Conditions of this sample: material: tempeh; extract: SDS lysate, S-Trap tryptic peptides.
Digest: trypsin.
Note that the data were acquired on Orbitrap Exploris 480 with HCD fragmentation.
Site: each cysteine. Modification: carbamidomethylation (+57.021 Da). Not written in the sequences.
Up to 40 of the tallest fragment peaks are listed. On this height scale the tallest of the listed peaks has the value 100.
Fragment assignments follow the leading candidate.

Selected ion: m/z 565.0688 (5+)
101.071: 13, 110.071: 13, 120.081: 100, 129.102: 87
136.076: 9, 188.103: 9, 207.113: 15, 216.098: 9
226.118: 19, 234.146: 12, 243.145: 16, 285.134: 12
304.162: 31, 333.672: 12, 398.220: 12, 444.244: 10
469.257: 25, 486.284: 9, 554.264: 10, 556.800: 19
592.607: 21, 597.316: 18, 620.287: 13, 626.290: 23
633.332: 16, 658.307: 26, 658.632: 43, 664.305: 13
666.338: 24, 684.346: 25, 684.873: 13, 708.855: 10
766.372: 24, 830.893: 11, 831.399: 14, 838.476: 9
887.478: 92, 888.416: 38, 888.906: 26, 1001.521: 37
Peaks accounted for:
304.162 → y2 +ER
708.855 → y12(2+)
766.372 → y13(2+) +D
830.893 → y14(2+) +E
554.264 → y14(3+)
592.607 → y15(3+) +N(+0.98)
626.290 → y16(3+) +T
664.305 → y17(3+) +N
285.134 → b2 +HF
398.220 → b3 +L
469.257 → b4 +A
597.316 → b5 +Q
684.346 → b6 +S
666.338 → b6-18
333.672 → b6-18(2+)
188.103 → internal QS-28
216.098 → internal QS
101.071 → imm. Q
110.071 → imm. H
120.081 → imm. F
831.399 → y14(2+) M+1
Top hit: HFLAQSFNTN(+0.98)EDTAEKLRSPDDER (confidence 70%); HFLAQSFNTNEDTAEKLRSPDDER with an M+1 precursor (confidence 15%); HFLAQSFN(+0.98)TNEDTAEKLRSPDDER (confidence 10%)
Observed mass: 2820.308 Da